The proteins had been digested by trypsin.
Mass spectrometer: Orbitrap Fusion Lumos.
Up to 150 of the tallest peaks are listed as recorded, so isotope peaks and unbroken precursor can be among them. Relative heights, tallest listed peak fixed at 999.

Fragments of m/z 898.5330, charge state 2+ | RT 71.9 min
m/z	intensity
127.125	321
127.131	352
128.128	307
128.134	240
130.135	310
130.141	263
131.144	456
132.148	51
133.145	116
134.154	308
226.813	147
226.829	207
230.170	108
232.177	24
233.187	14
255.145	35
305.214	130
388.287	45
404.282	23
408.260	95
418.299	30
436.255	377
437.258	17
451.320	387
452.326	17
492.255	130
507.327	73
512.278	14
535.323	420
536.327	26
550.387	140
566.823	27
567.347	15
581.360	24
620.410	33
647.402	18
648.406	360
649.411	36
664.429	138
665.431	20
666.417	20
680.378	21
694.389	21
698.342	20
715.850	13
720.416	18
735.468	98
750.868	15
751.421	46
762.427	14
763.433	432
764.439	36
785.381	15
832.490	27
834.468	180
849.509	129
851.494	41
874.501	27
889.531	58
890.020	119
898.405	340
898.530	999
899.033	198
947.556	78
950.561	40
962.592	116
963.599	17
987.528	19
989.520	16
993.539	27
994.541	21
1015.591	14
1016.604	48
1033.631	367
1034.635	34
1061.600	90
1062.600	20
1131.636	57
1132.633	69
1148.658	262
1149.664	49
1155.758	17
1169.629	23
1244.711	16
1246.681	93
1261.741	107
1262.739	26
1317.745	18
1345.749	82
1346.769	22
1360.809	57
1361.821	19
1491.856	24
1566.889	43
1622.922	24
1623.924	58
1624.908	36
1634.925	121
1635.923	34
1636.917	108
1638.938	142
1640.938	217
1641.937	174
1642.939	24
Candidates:
  [+304.2071]-MVIN[+0.9840]ALNANVK[+304.2071] (near certain, 99%)
Calculated monoisotopic mass: 1795.0523 Da
Matched intensity: 77%
Neutral mass: 1795.051 Da
Interpreted peaks: reporter (127.125) | reporter (127.131) | reporter (128.128) | reporter (128.134) | reporter (130.135) | reporter (130.141) | reporter (131.144) | reporter (132.148) | reporter (133.145) | reporter (134.154) | tag ion (305.214) | a1 (408.260) | b1 (436.255) | b1 isotope (437.258) | y1 (451.320) | y1 isotope (452.326) | a2 (507.327) | b2 (535.323) | b2 isotope (536.327) | y2 (550.387) | a3 (620.410) | y3-NH3 (647.402) | b3 (648.406) | b3 isotope (649.411) | y3 (664.429) | y3 isotope (665.431) | y4 (735.468) | b4 (763.433) | b4 isotope (764.439) | y5-NH3 (832.490) | b5 (834.468) | y5 (849.509) | precursor-H2O++ (889.531) | precursor-NH3++ (890.020) | precursor++ (898.530) | precursor++ isotope (899.033) | b6 (947.556) | y6 (962.592) | y6 isotope (963.599) | y7-NH3 (1016.604) | y7 (1033.631) | y7 isotope (1034.635) | b7 (1061.600) | b7 isotope (1062.600) | y8-NH3 (1131.636) | b8 (1132.633) | y8 (1148.658) | y8 isotope (1149.664) | y9-NH3 (1244.711) | b9 (1246.681) | y9 (1261.741) | y9 isotope (1262.739) | a10 (1317.745) | b10 (1345.749) | y10 (1360.809) | y10 isotope (1361.821)